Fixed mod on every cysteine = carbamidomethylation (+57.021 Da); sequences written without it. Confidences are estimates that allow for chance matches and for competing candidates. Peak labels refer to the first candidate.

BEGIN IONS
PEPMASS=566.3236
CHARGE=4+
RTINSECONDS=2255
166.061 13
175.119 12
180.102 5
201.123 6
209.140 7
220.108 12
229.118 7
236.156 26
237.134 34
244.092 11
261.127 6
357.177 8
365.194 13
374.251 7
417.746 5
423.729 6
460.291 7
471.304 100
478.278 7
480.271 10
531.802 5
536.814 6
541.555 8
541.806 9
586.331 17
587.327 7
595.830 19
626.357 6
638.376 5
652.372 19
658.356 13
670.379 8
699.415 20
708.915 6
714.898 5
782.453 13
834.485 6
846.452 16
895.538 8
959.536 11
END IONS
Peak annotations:
mz,ion
175.119,y1 +R
374.251,y3 +AK
471.304,y4 +P
236.156,y4(2+)
586.331,y5 +D
699.415,y6 +L
846.452,y7 +M[Oxidation]
423.729,y7(2+)
959.536,y8 +L
480.271,y8(2+)
536.814,y9(2+) +I
658.356,y11(2+) +DQ
714.898,y12(2+) +L
541.555,y18(4+)
237.134,b2 +VH
365.194,b3 +Q
478.278,b4 +L
834.485,b7 +KDL
417.746,b7(2+)
531.802,b9(2+) +LD
595.830,b10(2+) +Q
652.372,b11(2+) +I
708.915,b12(2+) +L
782.453,y7-CH4SO
895.538,y8-CH4SO
626.357,y11-CH4SO(2+)
209.140,a2
201.123,internal-DL-CO
229.118,internal-DL
244.092,internal-DQ
261.127,internal-LM[Oxidation]
357.177,internal-LDQ
541.806,y18(4+)+i
Peptide matches:
- VHQLKDLLDQILM[Oxidation]LDPAKR 0.99
Modifications: oxidation on M13 | Formula: C100H172N28O29S | Theoretical neutral mass: 2261.2566 Da | Mass error: +3.8 ppm | Explained intensity: 89% | Taxon: Homo sapiens | Measured neutral mass: 2261.265 Da | Residues whose order the peaks leave open: K5-L7, A17-K18

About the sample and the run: organism=Homo sapiens. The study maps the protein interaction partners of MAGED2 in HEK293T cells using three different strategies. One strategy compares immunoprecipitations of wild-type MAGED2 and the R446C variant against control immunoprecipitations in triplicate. The sample: strain: HEK293T; material: cells; treatment: MAGED2 wild type bait; genotype: MAGED2 wild type. Proteolysis was carried out with trypsin. The data were collected using HCD fragmentation.